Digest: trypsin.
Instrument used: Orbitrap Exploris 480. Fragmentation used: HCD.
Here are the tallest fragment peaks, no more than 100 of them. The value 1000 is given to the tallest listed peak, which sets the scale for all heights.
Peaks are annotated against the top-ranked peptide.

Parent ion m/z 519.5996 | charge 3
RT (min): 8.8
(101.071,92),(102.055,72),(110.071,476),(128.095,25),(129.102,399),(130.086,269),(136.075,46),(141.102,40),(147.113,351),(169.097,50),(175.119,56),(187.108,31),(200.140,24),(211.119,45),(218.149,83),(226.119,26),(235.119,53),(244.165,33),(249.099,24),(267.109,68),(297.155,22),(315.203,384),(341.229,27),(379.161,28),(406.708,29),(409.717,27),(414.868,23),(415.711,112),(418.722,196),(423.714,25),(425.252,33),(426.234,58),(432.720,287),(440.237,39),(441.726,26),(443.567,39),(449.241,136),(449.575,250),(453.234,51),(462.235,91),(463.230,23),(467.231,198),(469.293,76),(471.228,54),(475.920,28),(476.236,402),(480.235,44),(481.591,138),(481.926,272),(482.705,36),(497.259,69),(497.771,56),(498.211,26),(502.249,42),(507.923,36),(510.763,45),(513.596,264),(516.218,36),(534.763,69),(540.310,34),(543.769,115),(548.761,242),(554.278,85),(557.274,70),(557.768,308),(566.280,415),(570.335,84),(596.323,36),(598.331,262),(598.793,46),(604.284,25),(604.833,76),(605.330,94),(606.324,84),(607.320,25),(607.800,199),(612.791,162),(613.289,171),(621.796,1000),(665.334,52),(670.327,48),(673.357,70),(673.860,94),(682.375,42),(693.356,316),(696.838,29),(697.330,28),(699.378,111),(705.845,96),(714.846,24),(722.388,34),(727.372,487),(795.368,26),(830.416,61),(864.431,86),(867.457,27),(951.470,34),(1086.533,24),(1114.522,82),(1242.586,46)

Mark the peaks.
147.113 -> y1 | 218.149 -> y2 | 315.203 -> y3 | 606.324 -> y5 | 693.356 -> y6 | 830.416 -> y7 | 415.711 -> y7²⁺ | 480.235 -> y8²⁺ | 341.229 -> b3 | 469.293 -> b4 | 598.331 -> b5 | 727.372 -> b6 | 864.431 -> b7 | 432.720 -> b7²⁺ | 951.470 -> b8 | 476.236 -> b8²⁺ | 1114.522 -> b9 | 557.768 -> b9²⁺ | 1242.586 -> b10 | 621.796 -> b10²⁺ | 670.327 -> b11²⁺ | 705.845 -> b12²⁺ | 129.102 -> y1-H2O | 130.086 -> y1-NH3 | 200.140 -> y2-H2O | 425.252 -> y4-H2O | 426.234 -> y4-NH3 | 406.708 -> y7-H2O²⁺ | 471.228 -> y8-H2O²⁺ | 211.119 -> b2-NH3 | 423.714 -> b7-H2O²⁺ | 467.231 -> b8-H2O²⁺ | 548.761 -> b9-H2O²⁺ | 612.791 -> b10-H2O²⁺ | 613.289 -> b10-NH3²⁺ | 696.838 -> b12-H2O²⁺ | 697.330 -> b12-NH3²⁺ | 570.335 -> a5 | 699.378 -> a6 | 1086.533 -> a9 | 513.596 -> precursor-H2O³⁺ | 141.102 -> int(PA-CO) | 169.097 -> int(PA) | 226.119 -> int(QP) | 249.099 -> int(EH-H2O) | 267.109 -> int(EH) | 297.155 -> int(QPA) | 379.161 -> int(SYQ) | 516.218 -> int(HSYQ) | 101.071 -> imm(Q) | 102.055 -> imm(E) | 110.071 -> imm(H) | 136.075 -> imm(Y)

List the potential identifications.
1) ARLQEEHSYQPAK | 99%
Further peaks fit a co-eluting peptide: IPHEVLNAKNHQR/3 at m/z 519.29, with 175.119 -> y1 | 440.237 -> y3 | 554.278 -> y4 | 682.375 -> y5 | 867.457 -> y7